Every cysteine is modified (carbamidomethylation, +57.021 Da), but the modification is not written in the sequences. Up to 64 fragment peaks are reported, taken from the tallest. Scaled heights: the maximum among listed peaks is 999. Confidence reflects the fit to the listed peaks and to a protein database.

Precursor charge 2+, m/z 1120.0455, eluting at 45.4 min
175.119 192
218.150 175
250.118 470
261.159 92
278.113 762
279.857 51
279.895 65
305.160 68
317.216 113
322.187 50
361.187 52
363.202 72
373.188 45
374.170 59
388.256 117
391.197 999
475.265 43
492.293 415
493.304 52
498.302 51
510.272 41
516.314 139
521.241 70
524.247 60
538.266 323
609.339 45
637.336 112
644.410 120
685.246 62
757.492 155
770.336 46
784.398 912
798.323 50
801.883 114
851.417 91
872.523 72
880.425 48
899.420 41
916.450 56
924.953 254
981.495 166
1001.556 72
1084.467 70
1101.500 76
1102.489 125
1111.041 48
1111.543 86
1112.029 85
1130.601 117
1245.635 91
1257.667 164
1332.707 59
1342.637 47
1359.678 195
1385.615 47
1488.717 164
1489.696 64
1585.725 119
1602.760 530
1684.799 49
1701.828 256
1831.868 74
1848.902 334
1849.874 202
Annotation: y2 218.150, y3 317.216, y4 388.256, y5 516.314, y6 644.410, y7 757.492, y8 872.523, y9 1001.556, y10 1130.601, y11 1245.635, y12 1359.678, y13 1488.717, y14 1602.760, y14(2+) 801.883, y15 1701.828, y15(2+) 851.417, y16 1848.902, y16(2+) 924.953, y17(2+) 981.495, b2 278.113, b3 391.197, b4 538.266, b5 637.336, b7 880.425, y12-17 1342.637, y14-17 1585.725, y15-17 1684.799, y16-17 1831.868, b3-18 373.188, b3-17 374.170, b4-17 521.241, a2 250.118, a3 363.202, a4 510.272, a5 609.339, precursor-18(2+) 1111.041, precursor-17(2+) 1111.543, int IF 261.159, int FVN 361.187
Best candidate: NYIFVNENDEEDLKQAVAK
Reliability: high, 99%
Modifications: none
Share of listed intensity explained: 69%
Bond coverage: 16 of 18
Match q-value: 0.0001
Species: Psylliodes chrysocephalus

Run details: The sample was prepared from Psylliodes chrysocephalus. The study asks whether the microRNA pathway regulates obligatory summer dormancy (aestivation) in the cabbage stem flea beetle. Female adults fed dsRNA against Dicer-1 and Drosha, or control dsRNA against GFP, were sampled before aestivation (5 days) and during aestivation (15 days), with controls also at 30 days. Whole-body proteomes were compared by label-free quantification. Recorded for this sample: material: whole body, adult females (pool of 4). Proteins were digested with trypsin. These are HCD spectra acquired on Q Exactive.